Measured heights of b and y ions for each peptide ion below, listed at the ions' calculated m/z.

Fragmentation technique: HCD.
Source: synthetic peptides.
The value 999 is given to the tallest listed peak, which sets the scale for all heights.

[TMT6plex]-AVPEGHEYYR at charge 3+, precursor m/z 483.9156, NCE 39
175.119 280 y1
301.207 430 b1
338.182 60 y2
384.177 170 y5++
400.276 999 b2
410.729 70 b6++
412.688 60 y6++
475.251 80 b7++
501.246 320 y3
525.736 80 y8++
626.371 160 b4
630.288 500 y4
683.393 350 b5
767.347 60 y5
824.369 150 y6
953.411 50 y7
1050.464 60 y8

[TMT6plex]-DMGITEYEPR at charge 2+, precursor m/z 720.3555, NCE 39
175.119 190 y1
272.172 999 y2
345.197 230 b1
401.214 20 y3
476.238 60 b2
533.259 140 b3
564.278 90 y4
646.343 120 b4
693.320 10 y5
747.391 70 b5
794.368 30 y6
876.433 170 b6
964.473 30 y8
1039.497 60 b7
1095.514 90 y9
1168.539 80 b8

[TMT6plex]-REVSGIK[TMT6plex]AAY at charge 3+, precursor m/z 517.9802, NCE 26
182.081 200 y1
253.118 90 y2
258.161 80 b2++
307.695 20 b3++
351.211 50 b4++
379.722 30 b5++
386.271 30 b1
436.264 50 b6++
519.313 999 y8++
614.893 190 b7++
650.411 170 b8++
681.413 180 y4
685.930 140 b9++
758.436 30 b5
851.519 50 y6
938.551 50 y7
1037.619 30 y8

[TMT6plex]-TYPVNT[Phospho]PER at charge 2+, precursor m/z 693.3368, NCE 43
175.119 929 y1
304.162 60 y2
331.218 709 b1
401.214 999 y3
494.281 789 b2
591.334 80 b3
690.402 310 b4
804.445 310 b5

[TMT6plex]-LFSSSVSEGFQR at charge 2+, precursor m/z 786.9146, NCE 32
175.119 519 y1
303.178 50 y2
343.254 999 b1
450.246 20 y3
490.323 440 b2
507.267 709 y4
577.355 200 b3
664.387 150 b4
723.342 140 y6
751.419 280 b5
822.410 70 y7
850.487 310 b6
909.442 130 y8
937.519 180 b7
996.474 190 y9
1066.562 330 b8
1083.506 410 y10
1123.583 240 b9
1230.575 739 y11
1270.652 160 b10
1398.710 160 b11